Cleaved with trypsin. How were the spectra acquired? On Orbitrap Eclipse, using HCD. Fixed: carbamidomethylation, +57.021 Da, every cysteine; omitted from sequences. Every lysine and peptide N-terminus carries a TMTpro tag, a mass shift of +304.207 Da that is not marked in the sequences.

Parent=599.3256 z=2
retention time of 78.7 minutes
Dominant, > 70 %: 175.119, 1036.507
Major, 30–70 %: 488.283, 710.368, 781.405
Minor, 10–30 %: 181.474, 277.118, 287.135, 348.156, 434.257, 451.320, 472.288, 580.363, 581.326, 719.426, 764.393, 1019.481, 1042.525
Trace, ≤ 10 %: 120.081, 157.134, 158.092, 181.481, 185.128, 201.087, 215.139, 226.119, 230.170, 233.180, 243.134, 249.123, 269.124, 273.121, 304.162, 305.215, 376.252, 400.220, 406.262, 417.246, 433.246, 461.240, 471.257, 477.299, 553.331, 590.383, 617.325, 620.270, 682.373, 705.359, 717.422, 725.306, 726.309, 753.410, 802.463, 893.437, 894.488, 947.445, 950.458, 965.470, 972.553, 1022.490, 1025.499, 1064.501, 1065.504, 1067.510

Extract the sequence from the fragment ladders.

The precursor at m/z 599.3256 with charge 2+ has a neutral mass of 1196.637 Da.

The y ions, taken from the C-terminus, build up from water plus a proton (19.018):
y1 175.119: +156.101 = R
y2 304.162: +129.043 = E
y3 417.246: +113.084 = L/I
y4 488.283: +71.037 = A
y5 617.325: +129.042 = E
y6 764.393: +147.068 = F
Subtract the last y ion from the whole peptide (MH+): 433.25 = E with the terminal +304.21

b series from the N-terminal end, starting value H+ (1.007):
b1 434.257: +433.250 = E with the terminal +304.21
b2 581.326: +147.069 = F
b3 710.368: +129.042 = E
b4 781.405: +71.037 = A
b5 894.488: +113.083 = L/I
Subtract the last b ion from the whole peptide (MH+, less water): 285.15 = perhaps E + R, or V + W (order unknown)

EFEAIER is the matched peptide, and its calculated mass is 1196.636 Da. The masses do not tell L from I, so that choice is not read from the ladders.

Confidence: probable
Also possible: EFEALER (outside chance)
Assigned peaks, assuming the first: 175.119 y1+; 304.162 y2+; 417.246 y3+; 488.283 y4+; 617.325 y5+; 764.393 y6+; 434.257 b1+; 581.326 b2+; 710.368 b3+; 781.405 b4+; 894.488 b5+; 158.092 y1-NH3+; 287.135 y2-NH3+; 400.220 y3-NH3+; 471.257 y4-NH3+; 406.262 a1+; 553.331 a2+; 682.373 a3+; 753.410 a4+; 157.134 internal AI-CO; 185.128 internal AI; 201.087 internal EA; 215.139 internal IE-CO; 243.134 internal IE; 249.123 internal FE-CO; 277.118 internal FE; 348.156 internal FEA; 461.240 internal FEAI; 120.081 immonium F; 305.215 cleaved tag